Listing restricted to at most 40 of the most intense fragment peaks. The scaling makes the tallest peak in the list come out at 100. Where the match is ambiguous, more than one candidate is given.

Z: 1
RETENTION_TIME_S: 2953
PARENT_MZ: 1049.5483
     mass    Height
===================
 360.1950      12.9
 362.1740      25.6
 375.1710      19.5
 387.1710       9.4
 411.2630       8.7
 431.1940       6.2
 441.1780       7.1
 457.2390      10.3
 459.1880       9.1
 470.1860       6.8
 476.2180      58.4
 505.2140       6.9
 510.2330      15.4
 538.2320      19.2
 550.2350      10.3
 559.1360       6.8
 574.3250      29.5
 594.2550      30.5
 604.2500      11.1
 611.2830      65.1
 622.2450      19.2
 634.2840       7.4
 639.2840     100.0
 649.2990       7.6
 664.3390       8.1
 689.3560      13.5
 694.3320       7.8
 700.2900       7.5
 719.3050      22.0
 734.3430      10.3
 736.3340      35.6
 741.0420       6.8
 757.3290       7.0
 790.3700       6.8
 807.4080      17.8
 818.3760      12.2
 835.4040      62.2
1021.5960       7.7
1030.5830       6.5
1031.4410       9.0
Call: TPYNYPVPV
Conf.: 0.99
PTMs: none | Monoisotopic mass: 1048.5229 Da | Intensity explained: 68% | Bond coverage: 5 of 8 | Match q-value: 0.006 | Precursor neutral mass: 1048.541 Da | Order taken from the database: T1-Y3, P8-V9
Assigned peaks: 360.1950 internal YPV | 362.1740 b3 | 375.1710 internal PYN | 411.2630 y4 | 441.1780 internal YNY | 459.1880 b4-NH3 | 476.2180 b4 | 538.2320 internal PYNY | 574.3250 y5 | 611.2830 a5 | 639.2840 b5 | 719.3050 b6-NH3 | 736.3340 b6 | 807.4080 a7 | 818.3760 b7-NH3 | 835.4040 b7

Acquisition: Derived from Homo sapiens. Conditions of this sample: material: pancreatic islets; clinical group: non-diabetic donor; treatment: none (untreated); extract: HLA class I-bound peptides (W6/32 immunoprecipitation). Digestion: none; peptides measured without protease treatment. Data acquired on timsTOF SCP.